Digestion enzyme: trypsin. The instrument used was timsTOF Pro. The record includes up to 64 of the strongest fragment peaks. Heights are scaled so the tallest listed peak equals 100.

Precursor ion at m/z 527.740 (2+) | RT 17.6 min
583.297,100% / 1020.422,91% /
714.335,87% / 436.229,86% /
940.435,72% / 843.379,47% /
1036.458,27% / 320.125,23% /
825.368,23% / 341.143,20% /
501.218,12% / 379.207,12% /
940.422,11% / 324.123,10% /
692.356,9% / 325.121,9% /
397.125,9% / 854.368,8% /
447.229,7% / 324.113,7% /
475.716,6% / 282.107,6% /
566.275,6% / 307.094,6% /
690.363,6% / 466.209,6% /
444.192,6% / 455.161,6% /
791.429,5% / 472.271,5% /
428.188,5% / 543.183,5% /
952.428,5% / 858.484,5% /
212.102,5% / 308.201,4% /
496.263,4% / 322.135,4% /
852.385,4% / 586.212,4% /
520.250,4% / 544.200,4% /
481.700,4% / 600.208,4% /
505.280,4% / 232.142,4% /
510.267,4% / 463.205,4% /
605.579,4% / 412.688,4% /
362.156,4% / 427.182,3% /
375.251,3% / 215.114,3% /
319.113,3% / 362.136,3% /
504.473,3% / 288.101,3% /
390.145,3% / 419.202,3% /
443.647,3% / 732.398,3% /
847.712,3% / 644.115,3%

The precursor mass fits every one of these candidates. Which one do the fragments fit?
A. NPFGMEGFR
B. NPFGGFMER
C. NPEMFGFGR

Chosen: C (NPEMFGFGR).

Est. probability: 99%
Peak assignments: 212.102 b2, 215.114 y2-NH3, 232.142 y2, 324.123 b3-NH3, 341.143 b3, 379.207 y3, 419.202 y4-NH3, 436.229 y4, 455.161 b4-NH3, 566.275 y5-NH3, 583.297 y5, 714.335 y6, 825.368 y7-H2O, 843.379 y7, 940.435 y8